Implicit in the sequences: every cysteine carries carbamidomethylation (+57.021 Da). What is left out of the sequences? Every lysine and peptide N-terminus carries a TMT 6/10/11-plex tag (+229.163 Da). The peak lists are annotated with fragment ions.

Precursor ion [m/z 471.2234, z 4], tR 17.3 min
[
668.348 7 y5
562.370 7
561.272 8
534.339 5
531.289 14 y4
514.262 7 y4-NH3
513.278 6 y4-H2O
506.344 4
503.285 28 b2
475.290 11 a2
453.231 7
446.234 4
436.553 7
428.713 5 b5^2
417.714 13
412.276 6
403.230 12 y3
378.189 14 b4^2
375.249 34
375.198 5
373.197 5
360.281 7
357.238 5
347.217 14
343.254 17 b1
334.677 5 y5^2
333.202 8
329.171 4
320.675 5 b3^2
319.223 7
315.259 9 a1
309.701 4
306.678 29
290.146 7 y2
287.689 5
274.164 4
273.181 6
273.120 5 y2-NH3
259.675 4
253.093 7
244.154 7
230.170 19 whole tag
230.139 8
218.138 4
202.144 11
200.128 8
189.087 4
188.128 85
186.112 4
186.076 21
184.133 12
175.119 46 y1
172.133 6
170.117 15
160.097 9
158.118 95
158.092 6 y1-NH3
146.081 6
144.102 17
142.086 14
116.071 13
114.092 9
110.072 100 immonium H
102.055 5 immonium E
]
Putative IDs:
1) LCHDTNEDHQLDR	0.99
Formula: C73[13C]4H121N24[15N]O28S; Mass error: +0.4 ppm; Intensity explained: 37%; Protein: RING finger and CHY zinc finger domain-containing protein 1 (Rchy1, Q9CR50); Location: 42-54; Stretches of unproven order: N6-D8

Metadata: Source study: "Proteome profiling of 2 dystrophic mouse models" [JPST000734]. The specimen is from Mus musculus. Recorded for this sample: strain: C57BL/6 background; material: tibialis anterior muscle; health: mixed: healthy and Duchenne muscular dystrophy models; multiplexed genotypes: wild type, mdx, mdx52 (3 mice each); fraction: IEF fraction 55. enzyme=trypsin. The mass spectrometer used was Q Exactive, with HCD as the fragmentation method.